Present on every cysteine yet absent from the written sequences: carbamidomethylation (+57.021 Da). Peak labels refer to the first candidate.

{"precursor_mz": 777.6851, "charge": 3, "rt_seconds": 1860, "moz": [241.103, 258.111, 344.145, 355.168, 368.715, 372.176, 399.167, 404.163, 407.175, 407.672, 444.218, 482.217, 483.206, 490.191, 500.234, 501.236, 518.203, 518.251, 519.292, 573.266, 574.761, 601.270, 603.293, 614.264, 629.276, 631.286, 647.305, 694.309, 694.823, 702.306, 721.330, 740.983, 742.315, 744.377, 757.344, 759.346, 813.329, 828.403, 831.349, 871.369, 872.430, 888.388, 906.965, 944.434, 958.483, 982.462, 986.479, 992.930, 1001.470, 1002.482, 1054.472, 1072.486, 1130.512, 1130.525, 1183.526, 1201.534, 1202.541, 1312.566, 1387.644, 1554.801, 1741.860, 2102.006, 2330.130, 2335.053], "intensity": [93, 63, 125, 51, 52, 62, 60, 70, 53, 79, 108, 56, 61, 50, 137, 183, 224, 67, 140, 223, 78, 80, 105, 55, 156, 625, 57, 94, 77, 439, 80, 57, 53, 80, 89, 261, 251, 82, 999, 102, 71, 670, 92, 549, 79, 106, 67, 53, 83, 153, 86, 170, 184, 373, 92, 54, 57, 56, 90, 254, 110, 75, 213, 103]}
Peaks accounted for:
* 444.218 = y4
* 573.266 = y5 +E
* 702.306 = y6 +E
* 831.349 = y7 +E
* 944.434 = y8 +L
* 1072.486 = y9 +Q
* 1201.534 = y10 +E
* 601.270 = y10++
* 404.163 = b3 +M(ox)QQ
* 518.203 = b4 +N
* 631.286 = b5 +I
* 759.346 = b6 +Q
* 888.388 = b7 +E
* 1001.470 = b8 +L
* 1130.512 = b9 +E
* 813.329 = y7-H2O
* 407.175 = y7-H2O++
* 1054.472 = y9-H2O
* 1183.526 = y10-H2O
* 1312.566 = y11-H2O
* 614.264 = b5-NH3
* 742.315 = b6-NH3
* 871.369 = b7-NH3
* 603.293 = a5
* 258.111 = QE internal
* 372.176 = ELE internal
* 500.234 = QELE internal
* 1202.541 = y10 iso1
Putative IDs: {"M(ox)QQNIQELEEQLEEEES(-h2o)AR": "50%", "M(ox)QQNIQELEEQLEEEE(-h2o)SAR": "30%", "M(ox)QQNIQELEEQLEEE(-h2o)ESAR": "5%"}
Source protein: Myosin-9 (Myh9, Q8VDD5) | Location: 941-959 | Species: Mus musculus

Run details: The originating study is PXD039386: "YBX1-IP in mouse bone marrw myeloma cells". Material from Mus musculus was analysed. Proteins interacting with YBX1 were immunoprecipitated from total lysate of mouse bone marrow myeloma cells using a YBX1 antibody and identified by mass spectrometry. The sample: material: bone marrow myeloma cells; treatment: immunoprecipitation with anti-YBX1 antibody; extract: YBX1 immunoprecipitate, in-gel trypsin digest. The protease here was trypsin. Instrument used: Q Exactive HF. Fragmentation used: CID.